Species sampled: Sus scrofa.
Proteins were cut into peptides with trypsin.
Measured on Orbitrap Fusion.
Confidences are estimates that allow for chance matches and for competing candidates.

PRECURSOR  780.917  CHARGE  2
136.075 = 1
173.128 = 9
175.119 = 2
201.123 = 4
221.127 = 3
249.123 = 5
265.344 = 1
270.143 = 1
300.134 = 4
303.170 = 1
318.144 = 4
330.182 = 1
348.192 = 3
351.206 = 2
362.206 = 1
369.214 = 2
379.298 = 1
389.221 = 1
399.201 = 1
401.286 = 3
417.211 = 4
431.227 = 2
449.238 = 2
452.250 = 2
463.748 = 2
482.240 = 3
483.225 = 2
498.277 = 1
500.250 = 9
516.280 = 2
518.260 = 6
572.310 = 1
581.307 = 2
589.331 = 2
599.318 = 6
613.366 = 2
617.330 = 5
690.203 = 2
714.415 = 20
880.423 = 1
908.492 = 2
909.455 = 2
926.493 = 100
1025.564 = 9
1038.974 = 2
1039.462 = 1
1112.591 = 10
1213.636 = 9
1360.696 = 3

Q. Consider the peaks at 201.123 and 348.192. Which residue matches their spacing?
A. The gap amounts to 147.069; the matching residue is phenylalanine (F) at residue mass 147.068.

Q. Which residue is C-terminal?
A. It is arginine (R).

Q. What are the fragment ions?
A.
175.12  y1
401.29  y3
613.37  y5
714.42  y6
926.49  y8
463.75  y8++
1025.56  y9
1112.59  y10
1213.64  y11
1360.70  y12
201.12  b2
348.19  b3
449.24  b4
330.18  b3-H2O
431.23  b4-H2O
518.26  b5-H2O
617.33  b6-H2O
173.13  a2
221.13  int. FT-CO
249.12  int. FT
362.21  int. IFT

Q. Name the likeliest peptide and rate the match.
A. SIFTSVPDTPDLLR, 99%

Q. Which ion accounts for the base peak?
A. m/z 926.493 represents y8, namely the last 8 residues (PDTPDLLR), charge 1+.

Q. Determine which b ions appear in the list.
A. b2, b3 and b4.

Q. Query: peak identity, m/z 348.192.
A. At m/z 348.192: b3, corresponding to the first 3 residues (SIF), charge 1+.

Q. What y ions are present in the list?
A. y1, y3, y5, y6, y8, y9, y10, y11 and y12.